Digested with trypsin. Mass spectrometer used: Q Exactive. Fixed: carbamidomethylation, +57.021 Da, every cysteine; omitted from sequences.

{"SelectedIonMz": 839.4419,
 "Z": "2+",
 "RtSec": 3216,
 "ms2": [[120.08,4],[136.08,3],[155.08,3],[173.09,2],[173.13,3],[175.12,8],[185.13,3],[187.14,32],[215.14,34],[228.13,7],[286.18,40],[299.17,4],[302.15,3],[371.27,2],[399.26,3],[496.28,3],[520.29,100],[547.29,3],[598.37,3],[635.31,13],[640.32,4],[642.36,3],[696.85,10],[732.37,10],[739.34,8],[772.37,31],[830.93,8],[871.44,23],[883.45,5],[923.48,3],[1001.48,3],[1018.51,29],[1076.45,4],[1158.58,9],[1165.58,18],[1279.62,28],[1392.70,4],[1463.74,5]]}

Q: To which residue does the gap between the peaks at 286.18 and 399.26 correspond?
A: For a gap of 113.08, the match is leucine or isoleucine (L/I), with residue mass 113.08.

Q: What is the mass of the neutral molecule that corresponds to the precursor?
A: M = (m/z − 1.00728) × 2 = 1676.869 Da.

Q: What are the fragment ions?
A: 120.08 is imm. F | 175.12 is y1 | 185.13 is internal LA | 187.14 is a2 | 215.14 is b2 | 228.13 is internal LN | 286.18 is b3 | 299.17 is internal ALN | 399.26 is b4 | 496.28 is b5-NH3 | 520.29 is y4 | 635.31 is y5 | 640.32 is y10²⁺ | 642.36 is b6-H2O | 696.85 is y11²⁺ | 732.37 is y12²⁺ | 772.37 is y6 | 830.93 is precursor-NH3²⁺ | 871.44 is y7 | 1001.48 is y8-NH3 | 1018.51 is y8 | 1165.58 is y9 | 1279.62 is y10 | 1392.70 is y11 | 1463.74 is y12

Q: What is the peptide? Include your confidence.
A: TLALNFFVHDPFTR [99%]

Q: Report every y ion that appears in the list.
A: y1, y4, y5, y6, y7, y8, y9, y10, y11 and y12.

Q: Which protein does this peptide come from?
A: Glutamine synthetase (RAM_06235, A0A9R0NSC7), residues 87 to 100.